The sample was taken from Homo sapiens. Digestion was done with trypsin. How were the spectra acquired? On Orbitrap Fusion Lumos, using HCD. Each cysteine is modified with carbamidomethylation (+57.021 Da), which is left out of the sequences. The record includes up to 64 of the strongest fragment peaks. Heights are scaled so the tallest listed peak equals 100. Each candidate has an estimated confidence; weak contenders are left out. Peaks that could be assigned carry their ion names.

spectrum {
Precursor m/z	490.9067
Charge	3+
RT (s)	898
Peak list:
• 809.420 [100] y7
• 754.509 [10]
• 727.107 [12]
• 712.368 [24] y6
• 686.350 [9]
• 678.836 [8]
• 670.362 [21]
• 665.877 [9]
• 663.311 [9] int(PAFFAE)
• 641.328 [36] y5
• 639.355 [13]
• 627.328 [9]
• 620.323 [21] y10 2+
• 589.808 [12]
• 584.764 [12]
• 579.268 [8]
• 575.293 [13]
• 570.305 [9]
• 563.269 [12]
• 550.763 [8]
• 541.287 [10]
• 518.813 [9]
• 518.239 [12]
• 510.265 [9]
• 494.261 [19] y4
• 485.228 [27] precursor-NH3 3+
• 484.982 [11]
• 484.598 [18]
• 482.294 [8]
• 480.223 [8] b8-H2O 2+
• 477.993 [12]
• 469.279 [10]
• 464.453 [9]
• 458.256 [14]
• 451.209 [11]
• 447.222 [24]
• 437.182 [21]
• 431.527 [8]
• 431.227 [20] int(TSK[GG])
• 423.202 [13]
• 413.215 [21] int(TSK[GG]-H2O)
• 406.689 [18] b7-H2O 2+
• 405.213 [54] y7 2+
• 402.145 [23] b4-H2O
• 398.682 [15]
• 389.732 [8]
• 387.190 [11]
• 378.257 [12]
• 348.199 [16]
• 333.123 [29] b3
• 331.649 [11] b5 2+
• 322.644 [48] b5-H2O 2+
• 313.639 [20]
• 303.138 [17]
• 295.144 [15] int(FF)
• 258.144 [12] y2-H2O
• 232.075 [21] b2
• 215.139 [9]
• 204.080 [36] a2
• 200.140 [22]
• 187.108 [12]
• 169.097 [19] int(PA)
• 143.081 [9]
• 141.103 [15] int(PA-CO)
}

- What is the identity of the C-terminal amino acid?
  Residue: lysine (K).

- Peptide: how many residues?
  It contains 12 residues.

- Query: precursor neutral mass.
  1469.698 Da = 3 × (m/z − 1.00728).

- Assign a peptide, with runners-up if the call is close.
  CATSK[GG]PAFFAEK
Certainty: confident
Other possibilities: none

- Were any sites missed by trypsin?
  There are none.

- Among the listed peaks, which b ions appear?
  b2, b3 and b5.

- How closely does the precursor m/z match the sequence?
  Using the theoretical m/z of 490.9064, one obtains an error of +0.7 ppm.